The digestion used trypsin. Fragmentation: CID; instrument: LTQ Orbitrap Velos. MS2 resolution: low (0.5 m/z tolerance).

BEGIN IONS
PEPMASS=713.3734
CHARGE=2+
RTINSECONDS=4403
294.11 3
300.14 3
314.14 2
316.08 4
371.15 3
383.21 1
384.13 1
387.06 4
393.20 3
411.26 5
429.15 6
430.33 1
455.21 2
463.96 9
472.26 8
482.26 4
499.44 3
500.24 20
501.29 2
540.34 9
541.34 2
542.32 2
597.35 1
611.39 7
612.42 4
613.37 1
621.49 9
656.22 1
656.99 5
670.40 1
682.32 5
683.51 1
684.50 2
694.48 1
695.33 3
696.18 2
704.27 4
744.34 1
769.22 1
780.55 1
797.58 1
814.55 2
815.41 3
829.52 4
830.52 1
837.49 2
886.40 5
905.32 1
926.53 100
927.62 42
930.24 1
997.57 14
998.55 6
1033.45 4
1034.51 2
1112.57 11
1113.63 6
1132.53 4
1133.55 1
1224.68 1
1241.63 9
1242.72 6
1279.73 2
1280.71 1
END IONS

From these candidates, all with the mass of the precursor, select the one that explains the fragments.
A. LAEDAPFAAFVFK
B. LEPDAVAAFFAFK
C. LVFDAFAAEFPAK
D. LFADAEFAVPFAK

A, that is, LAEDAPFAAFVFK. How many b and y ions match? 24 for A, 6 for B, 2 for C and 3 for D.

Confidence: 0.99
Assigned peaks:
mz,ion
926.53,y8
927.62,y8 iso1
500.24,b5
997.57,y9
1112.57,y10
621.49,y11(2+)
1241.63,y11
540.34,y4
463.96,y8(2+)
472.26,a5
611.39,y5
998.55,y9 iso1
1242.72,y11 iso1
1113.63,y10 iso1
429.15,b4
682.32,y6
886.40,b9
411.26,b4-H2O
656.99,y12(2+)
1132.53,b11
829.52,y7
482.26,b5-H2O
1033.45,b10
393.20,y3
815.41,b8
499.44,y9(2+)
294.11,y2
501.29,b5 iso1
541.34,y4 iso1
1034.51,b10 iso1
1133.55,b11 iso1
830.52,y7 iso1
683.51,y6 iso1
430.33,b4 iso1
744.34,b7